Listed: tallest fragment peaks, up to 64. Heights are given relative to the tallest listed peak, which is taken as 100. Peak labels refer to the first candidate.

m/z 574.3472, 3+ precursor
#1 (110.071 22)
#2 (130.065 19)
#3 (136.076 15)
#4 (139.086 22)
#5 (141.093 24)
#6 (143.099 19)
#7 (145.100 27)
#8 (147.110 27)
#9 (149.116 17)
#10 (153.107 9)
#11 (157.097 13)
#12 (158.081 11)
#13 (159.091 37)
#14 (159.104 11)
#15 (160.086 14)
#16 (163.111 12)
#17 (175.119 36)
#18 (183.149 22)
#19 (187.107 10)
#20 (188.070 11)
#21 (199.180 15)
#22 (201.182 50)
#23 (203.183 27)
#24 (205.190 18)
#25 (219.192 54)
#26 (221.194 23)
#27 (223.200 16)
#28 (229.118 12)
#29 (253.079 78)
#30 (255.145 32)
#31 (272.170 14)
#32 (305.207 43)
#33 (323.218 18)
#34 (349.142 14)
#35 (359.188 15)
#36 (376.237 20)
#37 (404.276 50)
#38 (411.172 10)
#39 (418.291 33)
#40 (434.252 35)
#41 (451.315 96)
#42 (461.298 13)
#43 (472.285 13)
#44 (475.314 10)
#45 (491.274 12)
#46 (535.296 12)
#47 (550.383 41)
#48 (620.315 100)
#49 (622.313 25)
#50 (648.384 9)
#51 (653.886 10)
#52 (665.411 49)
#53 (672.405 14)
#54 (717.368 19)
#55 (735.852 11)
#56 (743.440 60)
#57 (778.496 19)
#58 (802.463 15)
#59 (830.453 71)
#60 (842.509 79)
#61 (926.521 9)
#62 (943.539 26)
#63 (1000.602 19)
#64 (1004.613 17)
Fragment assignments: y1 451.315, y2 550.383, y3 665.411, y4 778.496, b1 434.252, b2 491.274, b3 620.315, b4 717.368, b5 830.453, b6 943.539, y3-NH3 648.384
Potential peptides: {"[+304.2054]-EGEPILIDVK[+304.2054]": 0.99}
Modified residues: an iTRAQ 8-plex tag on the N-terminus and an iTRAQ 8-plex tag on K10
Molecular formula: C64[13C]14H133N17[15N]2O23
Monoisotopic mass: 1720.0232 Da
Precursor error: -2.0 ppm
Bond coverage: 9 of 9
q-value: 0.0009
From protein: Projectin (C7M84_009914, A0A423T5F8)
Species: Penaeus vannamei
Measured neutral mass: 1720.020 Da
Order taken from the database: none

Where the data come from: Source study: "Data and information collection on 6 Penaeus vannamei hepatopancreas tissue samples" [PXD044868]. Sample from Penaeus vannamei. For digestion, trypsin was used. Source instrument: Q Exactive HF.